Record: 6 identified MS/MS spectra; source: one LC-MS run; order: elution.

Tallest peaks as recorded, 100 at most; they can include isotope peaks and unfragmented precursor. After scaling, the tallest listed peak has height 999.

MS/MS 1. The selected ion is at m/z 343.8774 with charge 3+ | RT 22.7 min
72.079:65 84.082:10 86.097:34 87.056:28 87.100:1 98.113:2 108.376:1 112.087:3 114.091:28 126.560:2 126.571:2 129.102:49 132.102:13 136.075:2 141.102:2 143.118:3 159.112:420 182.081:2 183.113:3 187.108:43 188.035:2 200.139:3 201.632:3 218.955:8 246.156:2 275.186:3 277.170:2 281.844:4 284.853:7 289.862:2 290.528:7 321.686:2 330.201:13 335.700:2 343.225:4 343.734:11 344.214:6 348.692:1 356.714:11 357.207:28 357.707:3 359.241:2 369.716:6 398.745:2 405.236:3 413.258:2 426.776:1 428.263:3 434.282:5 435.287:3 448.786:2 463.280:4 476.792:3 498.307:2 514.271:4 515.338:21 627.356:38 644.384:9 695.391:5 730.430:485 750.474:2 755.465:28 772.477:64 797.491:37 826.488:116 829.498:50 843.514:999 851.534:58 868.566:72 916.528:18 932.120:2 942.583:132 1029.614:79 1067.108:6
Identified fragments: y1+ (132.102), y3+ (359.241), y4+ (515.338), y5+ (644.384), y6+ (772.477), y7+ (843.514), y7+++ (281.844), y8+ (942.583), b2+ (187.108), y1-H2O+ (114.091), y5-NH3+ (627.356), y7-NH3+ (826.488), y7-H2O++ (413.258), y8-NH3++ (463.280), a2+ (159.112), precursor+ (1029.614), int AK (200.139), Imm-V (72.079), Imm-K-NH3 (84.082), Imm-L/I (86.097), Imm-R-NH3 (112.087), Imm-L/I M+1 (87.100)
Candidate: SVAKERARL - very strong
Elemental formula: C43H80N16O13; Monoisotopic mass: 1028.6091 Da; Error: +1.3 ppm; Share of listed intensity explained: 67%; Stretches of unproven order: A7-R8

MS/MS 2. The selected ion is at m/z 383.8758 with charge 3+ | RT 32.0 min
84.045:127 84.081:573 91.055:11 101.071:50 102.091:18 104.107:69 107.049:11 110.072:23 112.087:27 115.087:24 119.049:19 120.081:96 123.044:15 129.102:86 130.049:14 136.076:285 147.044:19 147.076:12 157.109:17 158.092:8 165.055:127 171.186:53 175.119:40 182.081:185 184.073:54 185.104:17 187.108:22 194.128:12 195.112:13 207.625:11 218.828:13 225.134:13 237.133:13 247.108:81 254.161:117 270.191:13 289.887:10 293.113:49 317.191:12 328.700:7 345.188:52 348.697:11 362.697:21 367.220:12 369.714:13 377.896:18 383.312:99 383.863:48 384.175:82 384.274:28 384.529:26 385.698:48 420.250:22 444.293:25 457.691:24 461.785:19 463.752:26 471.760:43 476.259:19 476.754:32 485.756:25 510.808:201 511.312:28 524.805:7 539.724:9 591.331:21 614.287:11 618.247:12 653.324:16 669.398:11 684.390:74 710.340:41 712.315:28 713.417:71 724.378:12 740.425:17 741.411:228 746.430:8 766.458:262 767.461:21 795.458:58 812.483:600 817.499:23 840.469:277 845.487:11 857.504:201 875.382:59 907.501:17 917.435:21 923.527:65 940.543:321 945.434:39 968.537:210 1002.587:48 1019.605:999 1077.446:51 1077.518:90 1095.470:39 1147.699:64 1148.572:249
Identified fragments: y1+ (182.081), b2+ (270.191), b4++ (207.625), b6+ (684.390), b7+ (741.411), b9+ (968.537), y2-NH3+ (293.113), b7-NH3+ (724.378), b7-NH3++ (362.697), b9-NH3++ (476.259), a7+ (713.417), a9+ (940.543), Imm-Q-NH3 (84.045), Imm-Q (101.071), Imm-R-NH3 (112.087), Imm-Y (136.076)
Candidate: RLSGNRGVQY - very strong
Elemental formula: C48H80N18O15; Monoisotopic mass: 1148.6051 Da; Error: +0.4 ppm; Share of listed intensity explained: 22%; Stretches of unproven order: R1-L2, S3-G4, N5-R6, V8-Q9

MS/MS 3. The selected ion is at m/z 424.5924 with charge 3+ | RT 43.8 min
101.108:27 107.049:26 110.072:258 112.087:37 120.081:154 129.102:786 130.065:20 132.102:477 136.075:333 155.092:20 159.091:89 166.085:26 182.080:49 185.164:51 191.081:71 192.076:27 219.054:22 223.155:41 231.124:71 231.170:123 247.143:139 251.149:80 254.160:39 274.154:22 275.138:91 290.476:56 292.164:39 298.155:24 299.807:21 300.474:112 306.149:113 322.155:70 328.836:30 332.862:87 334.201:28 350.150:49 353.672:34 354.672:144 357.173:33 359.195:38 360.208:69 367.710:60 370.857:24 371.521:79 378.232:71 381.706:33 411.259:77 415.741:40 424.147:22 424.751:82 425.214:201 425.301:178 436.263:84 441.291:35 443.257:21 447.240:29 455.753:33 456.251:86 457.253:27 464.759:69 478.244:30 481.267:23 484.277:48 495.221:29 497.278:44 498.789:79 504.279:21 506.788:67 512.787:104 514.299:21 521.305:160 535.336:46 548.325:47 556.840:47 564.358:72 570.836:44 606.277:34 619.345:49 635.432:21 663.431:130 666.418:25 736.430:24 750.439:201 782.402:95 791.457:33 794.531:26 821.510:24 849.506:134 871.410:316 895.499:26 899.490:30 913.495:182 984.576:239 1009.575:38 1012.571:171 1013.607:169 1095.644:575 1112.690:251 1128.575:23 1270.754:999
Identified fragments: y1+ (132.102), y2+ (231.170), y6+ (666.418), y7+ (794.531), b2+ (292.164), b3+ (478.244), b6+ (791.457), b7++ (464.759), b8++ (521.305), b9++ (570.836), b2-H2O+ (274.154), b2-NH3+ (275.138), b7-H2O++ (455.753), b7-NH3++ (456.251), b8-NH3++ (512.787), a1+ (101.108), int GKHL (436.263), Imm-H (110.072), Imm-Y (136.075), Imm-W (159.091)
Candidate: KYWKGKHLVL - very strong
Elemental formula: C63H98N16O12; Monoisotopic mass: 1270.7550 Da; Error: +0.3 ppm; Share of listed intensity explained: 22%; Stretches of unproven order: K1-Y2, G5-K6

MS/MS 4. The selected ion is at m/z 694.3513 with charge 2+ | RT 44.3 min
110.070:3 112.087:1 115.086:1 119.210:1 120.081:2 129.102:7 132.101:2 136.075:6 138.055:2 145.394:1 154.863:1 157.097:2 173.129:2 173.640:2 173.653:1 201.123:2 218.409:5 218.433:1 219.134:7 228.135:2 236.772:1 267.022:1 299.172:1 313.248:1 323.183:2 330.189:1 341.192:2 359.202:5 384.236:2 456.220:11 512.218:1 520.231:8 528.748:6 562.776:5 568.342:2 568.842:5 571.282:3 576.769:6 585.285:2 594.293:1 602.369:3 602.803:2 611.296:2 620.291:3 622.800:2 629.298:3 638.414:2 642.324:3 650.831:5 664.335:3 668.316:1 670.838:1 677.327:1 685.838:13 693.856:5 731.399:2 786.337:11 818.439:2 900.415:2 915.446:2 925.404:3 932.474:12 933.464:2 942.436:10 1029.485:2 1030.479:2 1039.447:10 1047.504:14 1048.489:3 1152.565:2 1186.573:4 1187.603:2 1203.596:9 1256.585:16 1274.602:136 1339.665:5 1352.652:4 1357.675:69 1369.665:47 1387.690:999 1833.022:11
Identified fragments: y1+ (132.101), y2+ (219.134), y6+ (731.399), y7+ (818.439), y8+ (932.474), y9+ (1047.504), y10+ (1203.596), y11++ (650.831), b3+ (341.192), b4+ (456.220), b7+ (786.337), b8+ (942.436), b9++ (528.748), b10++ (585.285), b11+ (1256.585), y2-H2O+ (201.123), y8-NH3+ (915.446), y9-H2O+ (1029.485), y9-NH3+ (1030.479), y10-NH3+ (1186.573), y11-NH3++ (642.324), b3-H2O+ (323.183), b8-NH3+ (925.404), b9-NH3+ (1039.447), b9-NH3++ (520.231), b10-NH3++ (576.769), b11-NH3++ (620.291), a2+ (157.097), precursor-NH3++ (685.838), precursor+ (1387.690), Imm-R-NH3 (112.087)
Candidate: SPRDNSERNLSL - strong
Elemental formula: C55H94N20O22; Monoisotopic mass: 1386.6852 Da; Error: +2.1 ppm; Share of listed intensity explained: 76%; Stretches of unproven order: none

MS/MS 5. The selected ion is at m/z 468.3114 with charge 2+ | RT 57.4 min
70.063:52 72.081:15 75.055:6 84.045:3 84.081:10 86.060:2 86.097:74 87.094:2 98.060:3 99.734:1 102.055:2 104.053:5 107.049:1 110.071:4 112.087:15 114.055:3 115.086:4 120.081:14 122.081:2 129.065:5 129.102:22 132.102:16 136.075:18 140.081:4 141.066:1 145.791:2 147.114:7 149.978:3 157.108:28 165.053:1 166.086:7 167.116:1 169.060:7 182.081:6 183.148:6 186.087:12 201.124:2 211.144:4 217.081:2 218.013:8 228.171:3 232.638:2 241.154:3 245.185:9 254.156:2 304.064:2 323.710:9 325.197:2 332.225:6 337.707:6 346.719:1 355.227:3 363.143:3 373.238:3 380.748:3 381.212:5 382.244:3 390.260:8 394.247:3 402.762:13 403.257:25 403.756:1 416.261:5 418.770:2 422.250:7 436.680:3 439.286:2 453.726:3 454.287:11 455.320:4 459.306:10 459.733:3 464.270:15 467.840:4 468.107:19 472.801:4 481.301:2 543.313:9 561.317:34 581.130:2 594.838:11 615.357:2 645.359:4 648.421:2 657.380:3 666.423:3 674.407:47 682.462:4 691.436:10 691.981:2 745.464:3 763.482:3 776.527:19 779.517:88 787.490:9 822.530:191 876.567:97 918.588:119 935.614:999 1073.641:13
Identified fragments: y1+ (132.102), y2+ (245.185), y4+ (455.320), y6+ (682.462), y7+ (779.517), y7++ (390.260), b2+ (254.156), b3+ (325.197), b4+ (481.301), b4++ (241.154), b6+ (691.436), b7++ (402.762), b4-NH3+ (464.270), b4-NH3++ (232.638), b5-NH3+ (561.317), b6-NH3+ (674.407), b6-NH3++ (337.707), b7-NH3+ (787.490), b7-NH3++ (394.247), precursor-H2O++ (459.306), precursor+ (935.614), Imm-P (70.063), Imm-L/I (86.097), Imm-R-NH3 (112.087)
Candidate: RPARPLLL - strong
Elemental formula: C43H78N14O9; Monoisotopic mass: 934.6076 Da; Error: +0.7 ppm; Share of listed intensity explained: 63%; Stretches of unproven order: P5-L6

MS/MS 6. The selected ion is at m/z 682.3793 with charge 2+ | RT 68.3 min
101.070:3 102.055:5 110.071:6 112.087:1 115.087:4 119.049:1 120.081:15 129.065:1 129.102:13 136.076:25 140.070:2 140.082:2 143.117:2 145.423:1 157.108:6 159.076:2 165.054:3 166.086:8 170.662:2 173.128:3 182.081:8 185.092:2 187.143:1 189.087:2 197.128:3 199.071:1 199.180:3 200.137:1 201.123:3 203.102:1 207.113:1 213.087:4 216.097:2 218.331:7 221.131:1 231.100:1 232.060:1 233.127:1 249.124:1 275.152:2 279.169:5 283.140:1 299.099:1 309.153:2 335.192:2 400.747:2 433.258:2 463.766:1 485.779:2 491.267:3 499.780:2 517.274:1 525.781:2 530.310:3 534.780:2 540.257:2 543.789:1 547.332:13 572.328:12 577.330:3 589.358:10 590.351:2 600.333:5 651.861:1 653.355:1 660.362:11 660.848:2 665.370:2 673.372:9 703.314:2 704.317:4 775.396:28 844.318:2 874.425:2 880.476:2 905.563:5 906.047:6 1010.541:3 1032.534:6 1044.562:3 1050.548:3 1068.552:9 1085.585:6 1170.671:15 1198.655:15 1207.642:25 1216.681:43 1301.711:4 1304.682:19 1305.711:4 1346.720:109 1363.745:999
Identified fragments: y1+ (166.086), y2+ (279.169), y7+ (775.396), y10+ (1207.642), b3+ (433.258), b4+ (589.358), b8++ (499.780), b9+ (1085.585), b10+ (1198.655), b4-NH3+ (572.328), b5-NH3++ (335.192), b7-NH3+ (880.476), b8-NH3++ (491.267), b9-NH3+ (1068.552), b9-NH3++ (534.780), a10+ (1170.671), precursor-H2O++ (673.372), precursor+ (1363.745), Imm-R-NH3 (112.087), Imm-F (120.081), Imm-Y (136.076)
Candidate: RYLRPPNTSLF - strong
Elemental formula: C63H98N18O16; Monoisotopic mass: 1362.7408 Da; Error: +2.4 ppm; Share of listed intensity explained: 76%; Stretches of unproven order: Y2-L3, P5-T8

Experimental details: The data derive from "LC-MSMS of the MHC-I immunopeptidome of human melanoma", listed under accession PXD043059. This one is from Homo sapiens. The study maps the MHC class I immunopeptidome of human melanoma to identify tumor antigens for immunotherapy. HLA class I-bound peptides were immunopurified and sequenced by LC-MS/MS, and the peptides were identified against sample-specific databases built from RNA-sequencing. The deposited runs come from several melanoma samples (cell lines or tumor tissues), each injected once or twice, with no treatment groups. Recorded for this sample: extract: MHC class I immunoprecipitated peptides. The experiment did not involve protease digestion of the sample. The mass spectrometer was orbitrap.